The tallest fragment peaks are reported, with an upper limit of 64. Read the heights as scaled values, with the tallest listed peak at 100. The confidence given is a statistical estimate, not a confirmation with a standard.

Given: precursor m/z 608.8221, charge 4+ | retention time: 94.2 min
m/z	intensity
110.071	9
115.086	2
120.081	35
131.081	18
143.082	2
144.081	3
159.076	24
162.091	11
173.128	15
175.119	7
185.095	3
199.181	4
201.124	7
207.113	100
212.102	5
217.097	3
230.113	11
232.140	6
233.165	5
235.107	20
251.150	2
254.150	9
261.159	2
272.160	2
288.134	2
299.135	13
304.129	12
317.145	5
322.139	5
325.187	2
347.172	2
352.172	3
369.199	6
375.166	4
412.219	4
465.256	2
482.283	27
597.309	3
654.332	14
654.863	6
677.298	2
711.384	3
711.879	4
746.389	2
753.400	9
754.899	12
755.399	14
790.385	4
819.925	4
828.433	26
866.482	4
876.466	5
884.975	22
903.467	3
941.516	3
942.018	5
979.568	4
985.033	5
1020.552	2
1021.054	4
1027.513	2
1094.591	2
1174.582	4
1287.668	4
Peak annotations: 175.119 y1+ | 232.140 y2+ | 369.199 y3+ | 482.283 y4+ | 597.309 y5+ | 654.332 y6+ | 753.400 y7+ | 866.482 y8+ | 979.568 y9+ | 1094.591 y10+ | 711.384 y13++ | 754.899 y14++ | 828.433 y15++ | 884.975 y16++ | 941.516 y17++ | 985.033 y18++ | 1020.552 y19++ | 235.107 b2+ | 322.139 b3+ | 352.172 y3-NH3+ | 465.256 y4-NH3+ | 746.389 y14-NH3++ | 819.925 y15-NH3++ | 876.466 y16-NH3++ | 217.097 b2-H2O+ | 304.129 b3-H2O+ | 375.166 b4-H2O+ | 207.113 a2+ | 115.086 internal-AA-CO | 131.081 internal-SA-CO | 143.082 internal-AA | 159.076 internal-SA | 173.128 internal-SI-CO | 201.124 internal-SI | 212.102 internal-SAA-H2O | 230.113 internal-SAA | 233.165 internal-IF-CO | 251.150 internal-LH | 254.150 internal-ASI-H2O | 261.159 internal-IF | 272.160 internal-ASI | 317.145 internal-SAAS | 110.071 immonium H | 120.081 immonium F | 711.879 y13++ 13C | 755.399 y14++ 13C | 942.018 y17++ 13C | 1021.054 y19++ 13C
Best match: SFSAASIIFSNGRDLLVGDLHGR
ID confidence: 99%
Modified residues: none | Molecular formula: C107H170N32O33 | Theoretical neutral mass: 2431.2608 Da | Explained intensity: 88% | Measured neutral mass: 2431.259 Da | Residues whose order the peaks leave open: S1-F2, N11-R13

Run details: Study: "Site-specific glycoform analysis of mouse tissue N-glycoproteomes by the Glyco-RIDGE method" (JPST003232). Biological source: Mus musculus. The peptides come from proteins digested with trypsin. Mass spectrometer: LTQ Orbitrap Velos.